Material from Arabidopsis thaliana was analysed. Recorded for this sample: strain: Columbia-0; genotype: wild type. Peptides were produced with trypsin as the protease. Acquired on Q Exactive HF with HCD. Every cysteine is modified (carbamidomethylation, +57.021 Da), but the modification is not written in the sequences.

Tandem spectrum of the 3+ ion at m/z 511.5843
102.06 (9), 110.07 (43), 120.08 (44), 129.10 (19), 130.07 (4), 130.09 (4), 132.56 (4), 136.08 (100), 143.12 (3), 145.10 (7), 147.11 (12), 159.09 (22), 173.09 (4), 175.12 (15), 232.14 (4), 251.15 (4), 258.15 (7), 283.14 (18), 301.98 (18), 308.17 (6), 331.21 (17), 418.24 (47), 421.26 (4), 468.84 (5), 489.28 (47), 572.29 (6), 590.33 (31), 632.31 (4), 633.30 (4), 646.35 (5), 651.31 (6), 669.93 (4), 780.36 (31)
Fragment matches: 102.06: Imm-E; 110.07: Imm-H; 136.08: Imm-Y; 143.12: a2; 145.10: int. TA-CO; 173.09: int. TA; 175.12: y1; 232.14: y2; 251.15: int. LH; 258.15: int. ASV; 308.17: b3; 331.21: y3; 418.24: y4; 421.26: b4; 489.28: y5; 590.33: y6; 633.30: b6-H2O; 651.31: b6; 780.36: b7
Candidate peptides: {"GLHLDDEYTASVGR": "99%"}
Molecular formula: C65H101N19O24 | Error: +2.9 ppm | Intensity explained: 70% | Bonds covered: 10 of 13 | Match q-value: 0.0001 | Neutral mass: 1531.731 Da